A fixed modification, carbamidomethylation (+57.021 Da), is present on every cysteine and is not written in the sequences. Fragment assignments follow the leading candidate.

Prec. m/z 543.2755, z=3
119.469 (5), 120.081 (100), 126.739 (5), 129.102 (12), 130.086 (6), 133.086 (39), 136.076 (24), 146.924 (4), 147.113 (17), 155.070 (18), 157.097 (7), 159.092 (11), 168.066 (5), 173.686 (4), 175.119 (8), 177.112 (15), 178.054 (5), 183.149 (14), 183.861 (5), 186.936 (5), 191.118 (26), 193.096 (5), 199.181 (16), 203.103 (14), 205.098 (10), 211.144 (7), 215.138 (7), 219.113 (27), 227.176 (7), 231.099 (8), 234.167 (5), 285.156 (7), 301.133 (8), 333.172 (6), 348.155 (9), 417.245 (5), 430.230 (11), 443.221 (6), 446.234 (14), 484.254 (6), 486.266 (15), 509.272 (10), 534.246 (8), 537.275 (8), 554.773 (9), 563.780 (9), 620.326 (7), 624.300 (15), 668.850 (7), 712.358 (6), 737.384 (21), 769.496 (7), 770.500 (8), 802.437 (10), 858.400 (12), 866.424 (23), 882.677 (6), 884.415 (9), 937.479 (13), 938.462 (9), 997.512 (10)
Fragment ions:
ion	m/z
Imm-F	120.08
y1	175.12
b2	205.10
y5-NH3++	333.17
y3	417.25
y11+++	446.23
b5-H2O	484.25
p-H2O+++	537.28
y9-H2O++	554.77
y9++	563.78
y10++	620.33
y11++	668.85
y12++	712.36
y7-H2O	866.42
y7	884.42
y8	997.51
Peptide: FGSPIELSDQHIER - 99%
Calculated monoisotopic mass: 1626.8002 Da | Error: +2.8 ppm | Matched intensity: 32% | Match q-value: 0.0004 | Source protein: Phospholipid-transporting ATPase NEO1 (NEO1, P40527) | Taxon: Saccharomyces cerevisiae
Apparently also in the isolation window: FAEIDFQSK [z=2] - y1 147.11, b2 219.11, b3 348.16, y4 509.27, y5 624.30, y6 737.38

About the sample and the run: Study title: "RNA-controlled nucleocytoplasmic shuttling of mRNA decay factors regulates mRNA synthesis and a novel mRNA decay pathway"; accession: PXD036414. The origin of the sample is Saccharomyces cerevisiae. Recorded for this sample: treatment: anti-FLAG pull-down (bait Xrn1-FLAG); extract: SDS-PAGE in-gel tryptic digest. Proteins were digested with trypsin. Spectra were acquired by HCD fragmentation; the instrument was Q Exactive.